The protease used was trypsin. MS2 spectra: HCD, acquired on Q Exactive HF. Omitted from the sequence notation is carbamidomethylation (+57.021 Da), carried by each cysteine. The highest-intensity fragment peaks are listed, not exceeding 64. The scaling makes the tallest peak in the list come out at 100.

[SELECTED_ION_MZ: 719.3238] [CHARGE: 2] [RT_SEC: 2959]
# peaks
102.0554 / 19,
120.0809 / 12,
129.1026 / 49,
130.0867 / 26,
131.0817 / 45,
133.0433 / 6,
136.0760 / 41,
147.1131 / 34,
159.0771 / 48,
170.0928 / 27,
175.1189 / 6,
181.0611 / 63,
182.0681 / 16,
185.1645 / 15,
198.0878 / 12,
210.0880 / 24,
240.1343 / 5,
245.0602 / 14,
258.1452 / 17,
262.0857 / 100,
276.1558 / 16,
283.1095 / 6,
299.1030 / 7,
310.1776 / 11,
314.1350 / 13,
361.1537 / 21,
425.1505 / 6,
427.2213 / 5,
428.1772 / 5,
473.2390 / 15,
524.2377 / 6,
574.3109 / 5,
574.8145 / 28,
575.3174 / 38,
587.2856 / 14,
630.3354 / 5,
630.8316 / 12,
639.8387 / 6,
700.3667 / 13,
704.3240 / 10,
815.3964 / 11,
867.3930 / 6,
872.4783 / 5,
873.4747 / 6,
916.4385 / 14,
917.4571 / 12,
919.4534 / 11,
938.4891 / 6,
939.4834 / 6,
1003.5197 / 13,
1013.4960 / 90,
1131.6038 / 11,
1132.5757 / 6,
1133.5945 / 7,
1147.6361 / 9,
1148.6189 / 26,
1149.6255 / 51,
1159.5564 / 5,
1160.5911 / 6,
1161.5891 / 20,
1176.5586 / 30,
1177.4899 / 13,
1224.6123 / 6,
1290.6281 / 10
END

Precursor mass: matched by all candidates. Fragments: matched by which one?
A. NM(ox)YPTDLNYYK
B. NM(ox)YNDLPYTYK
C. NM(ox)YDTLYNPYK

A
Matched b and y fragment ions: 11 for A, 6 for B and 6 for C.

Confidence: 99%
What each peak is: y1 = 147.1131; y2 = 310.1776; y3 = 473.2390; y4 = 587.2856; y5 = 700.3667; y6 = 815.3964; y7 = 916.4385; y8 = 1013.4960; y9 = 1176.5586; b2 = 262.0857; b3 = 425.1505; y1-18 = 129.1026; y1-17 = 130.0867; b2-64 = 198.0878; b2-17 = 245.0602; b3-64 = 361.1537; int(PTD) = 314.1350; int(PTDL) = 427.2213; int(PTDLNY) = 704.3240; imm(Y) = 136.0760